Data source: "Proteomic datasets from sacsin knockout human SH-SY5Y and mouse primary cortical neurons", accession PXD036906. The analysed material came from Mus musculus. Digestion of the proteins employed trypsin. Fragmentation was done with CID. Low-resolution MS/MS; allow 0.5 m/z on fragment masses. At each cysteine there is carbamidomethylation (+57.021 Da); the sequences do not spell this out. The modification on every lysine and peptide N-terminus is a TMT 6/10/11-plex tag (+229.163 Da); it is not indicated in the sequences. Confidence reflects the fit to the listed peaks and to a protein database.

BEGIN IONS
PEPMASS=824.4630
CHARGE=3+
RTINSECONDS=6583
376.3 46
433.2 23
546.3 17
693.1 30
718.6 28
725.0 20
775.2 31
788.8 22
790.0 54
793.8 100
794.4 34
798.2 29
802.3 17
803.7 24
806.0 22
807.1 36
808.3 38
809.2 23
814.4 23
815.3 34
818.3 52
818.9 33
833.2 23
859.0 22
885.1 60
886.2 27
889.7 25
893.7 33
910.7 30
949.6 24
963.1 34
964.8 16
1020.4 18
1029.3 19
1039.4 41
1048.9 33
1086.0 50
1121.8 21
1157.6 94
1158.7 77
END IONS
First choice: AIENIDTLTNLESLFLGK with a sodium ion in place of a proton (+21.982 Da); the site is not settled, 90%
From protein: Protein phosphatase 1 regulatory subunit 7 (Ppp1r7, Q3UM45)
Fragment assignments:
y1 376.3
y2 433.2
y3 546.3
y4 693.1
y6 893.7
y8 1157.6
y12²⁺ 793.8
y15²⁺ 964.8
y16²⁺ 1029.3
y17²⁺ 1086.0
b12²⁺ 790.0
b13²⁺ 833.2
b17²⁺ 1048.9
b16²⁺ or y16-H2O²⁺ 1020.4
parent-H2O³⁺ 818.3
y8 iso1 1158.7